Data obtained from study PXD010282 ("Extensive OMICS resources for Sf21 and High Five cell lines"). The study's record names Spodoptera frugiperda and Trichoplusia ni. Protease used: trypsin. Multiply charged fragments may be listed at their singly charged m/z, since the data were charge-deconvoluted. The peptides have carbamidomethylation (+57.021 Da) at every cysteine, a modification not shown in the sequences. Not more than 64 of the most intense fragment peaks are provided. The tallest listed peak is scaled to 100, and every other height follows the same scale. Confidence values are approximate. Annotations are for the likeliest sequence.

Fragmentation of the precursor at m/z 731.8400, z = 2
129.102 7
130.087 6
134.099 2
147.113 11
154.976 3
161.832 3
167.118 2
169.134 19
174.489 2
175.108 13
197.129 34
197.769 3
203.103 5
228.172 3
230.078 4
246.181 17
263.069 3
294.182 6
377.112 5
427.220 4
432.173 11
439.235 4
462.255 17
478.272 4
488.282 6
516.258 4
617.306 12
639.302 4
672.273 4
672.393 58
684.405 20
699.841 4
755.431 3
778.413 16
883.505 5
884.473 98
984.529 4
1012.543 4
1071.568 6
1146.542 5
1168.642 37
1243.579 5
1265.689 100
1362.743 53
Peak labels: {"147.113": "y1+ +K", "246.181": "y2+ +V", "462.255": "y4+ +TD", "672.393": "y6+ +PI", "884.473": "y8+ +PD", "516.258": "y9++ +M(+15.99)", "1146.542": "y10+ +D", "203.103": "b2+ +TT", "432.173": "b4+ +ND", "129.102": "y1-H2O+", "130.087": "y1-NH3+", "228.172": "y2-H2O+", "175.108": "a2+", "699.841": "p-CH4SO++", "377.112": "internal NDM(+15.99)", "427.220": "internal DPIT", "639.302": "internal PDPITD"}
Best candidate: TTNDM(+15.99)PDPITDVK (confident, 99%)
Elemental formula: C60H99N15O25S
Monoisotopic mass: 1461.6657 Da
Precursor mass error: -0.2 ppm
Intensity explained: 43%
Bond coverage: 8 of 12
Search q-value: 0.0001
Measured neutral mass: 1461.665 Da
Residues whose order the peaks leave open: P6-D7, P8-I9, T10-D11